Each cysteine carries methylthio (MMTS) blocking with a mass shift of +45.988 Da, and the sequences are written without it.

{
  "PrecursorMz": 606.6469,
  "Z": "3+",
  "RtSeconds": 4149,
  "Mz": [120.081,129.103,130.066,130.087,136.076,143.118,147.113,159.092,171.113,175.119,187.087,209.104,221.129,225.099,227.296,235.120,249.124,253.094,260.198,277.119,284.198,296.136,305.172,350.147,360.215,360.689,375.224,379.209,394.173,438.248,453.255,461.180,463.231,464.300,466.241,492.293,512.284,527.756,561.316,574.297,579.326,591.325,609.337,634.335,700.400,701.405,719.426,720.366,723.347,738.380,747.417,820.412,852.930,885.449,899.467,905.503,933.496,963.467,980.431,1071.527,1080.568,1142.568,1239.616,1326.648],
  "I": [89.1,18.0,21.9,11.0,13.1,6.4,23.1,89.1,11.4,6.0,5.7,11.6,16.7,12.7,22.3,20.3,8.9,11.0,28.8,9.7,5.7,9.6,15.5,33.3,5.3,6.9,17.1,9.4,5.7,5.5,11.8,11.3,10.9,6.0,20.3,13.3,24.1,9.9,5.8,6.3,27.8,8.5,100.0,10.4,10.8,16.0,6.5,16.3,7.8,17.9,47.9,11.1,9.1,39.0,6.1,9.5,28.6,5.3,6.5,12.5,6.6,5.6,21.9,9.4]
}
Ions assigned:
y(1) +K 147.113
y(2) +L 260.198
y(3) +D 375.224
y(4) +H 512.284
y(5) +P 609.337
y(5)++ 305.172
y(6) +E 738.380
y(7) +F 885.449
y(8) +W 1071.527
y(9) +A 1142.568
y(10) +P 1239.616
y(11) +S 1326.648
y(15)++ 852.930
b(2) +IG 171.113
b(3) +I 284.198
b(5) +AH 492.293
b(6) +S 579.326
b(8) +PA 747.417
b(9) +W 933.496
b(10) +F 1080.568
y(1)-H2O 129.103
y(1)-NH3 130.087
y(5)-H2O 591.325
y(6)-H2O 720.366
y(6)-H2O++ 360.689
y(8)-NH3++ 527.756
y(12)-H2O++ 723.347
b(6)-H2O 561.316
a(2) 143.118
a(5) 464.300
a(8) 719.426
a(9) 905.503
internal-AH 209.104
internal-HS 225.099
internal-PH 235.120
internal-FE-CO 249.124
internal-HD 253.094
internal-FE 277.119
internal-AHS 296.136
internal-PHD 350.147
internal-GIAH 379.209
internal-PHDL 463.231
immonium F 120.081
immonium W 159.092
Proposed sequence: IGIAHSPAWFEPHDLK
ID confidence: 99%
Other contenders: none
Modifications: none
Formula: C86H124N22O22
Calculated mass: 1816.9261 Da
Precursor mass error: -3.9 ppm
Matched intensity: 80%
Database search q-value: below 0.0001
Neutral mass: 1816.919 Da
Residues whose order the peaks leave open: A4-H5

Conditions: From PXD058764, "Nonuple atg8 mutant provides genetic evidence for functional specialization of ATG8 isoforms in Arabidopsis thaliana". The biological source of the sample is Arabidopsis thaliana. Conditions of this sample: strain: Col-0; material: seedlings, 7-day-old; extract: streptavidin pull-down of biotinylated proteins, on-bead trypsin digest. The protease used was trypsin. Acquisition: HCD on Orbitrap Exploris 480.